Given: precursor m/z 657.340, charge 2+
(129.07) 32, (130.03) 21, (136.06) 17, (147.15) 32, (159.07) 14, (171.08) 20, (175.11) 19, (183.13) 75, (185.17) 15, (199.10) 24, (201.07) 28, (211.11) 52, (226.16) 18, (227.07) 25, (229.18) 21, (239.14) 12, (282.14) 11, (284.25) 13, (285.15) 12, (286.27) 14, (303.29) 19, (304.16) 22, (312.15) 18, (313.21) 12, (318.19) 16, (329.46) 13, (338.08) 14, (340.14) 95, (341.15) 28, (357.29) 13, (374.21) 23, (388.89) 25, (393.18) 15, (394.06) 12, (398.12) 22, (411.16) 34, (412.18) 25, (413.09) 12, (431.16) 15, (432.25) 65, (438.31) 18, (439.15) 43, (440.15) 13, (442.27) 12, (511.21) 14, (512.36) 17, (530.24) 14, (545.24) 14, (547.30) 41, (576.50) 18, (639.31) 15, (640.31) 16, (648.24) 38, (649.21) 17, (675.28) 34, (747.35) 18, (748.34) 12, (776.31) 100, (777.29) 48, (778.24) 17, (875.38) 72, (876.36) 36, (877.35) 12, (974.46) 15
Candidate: (pyro)-QVEVVTQDERK [secure, 99%]
Theoretical neutral mass: 1312.6623 Da
Backbone bonds with an ion: 9 of 10
Protein match: OX-2 membrane glycoprotein (Cd200, O54901)
Location: 31-41
Precursor neutral mass: 1312.665 Da
Stretches of unproven order: Q1-V2
Identified fragments:
m/z 776.31: y6
m/z 340.14: b3
m/z 183.13: a2
m/z 875.38: y7
m/z 432.25: y3
m/z 211.11: b2
m/z 777.29: y6 13C
m/z 439.15: b4
m/z 547.30: y4
m/z 648.24: prec-H2O 2+
m/z 876.36: y7 13C
m/z 675.28: y5
m/z 129.07: y1-H2O
m/z 147.15: y1
m/z 388.89: y6 2+
m/z 303.29: y2
m/z 438.31: y7 2+
m/z 312.15: a3
m/z 639.31: b6
m/z 974.46: y8
m/z 530.24: y4-NH3
m/z 440.15: b4 13C

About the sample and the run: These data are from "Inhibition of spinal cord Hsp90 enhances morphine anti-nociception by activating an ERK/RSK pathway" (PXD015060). Sample origin: Mus musculus. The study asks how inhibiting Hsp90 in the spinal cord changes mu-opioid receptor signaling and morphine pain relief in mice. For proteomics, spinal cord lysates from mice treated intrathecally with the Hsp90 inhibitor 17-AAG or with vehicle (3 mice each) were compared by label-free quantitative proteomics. Sample details: material: spinal cord lysate; extract: SDS-PAGE gel slice, in-gel trypsin digest. The spectra were recorded on Orbitrap Fusion Lumos. Fragment m/z values are accurate only to about 0.5.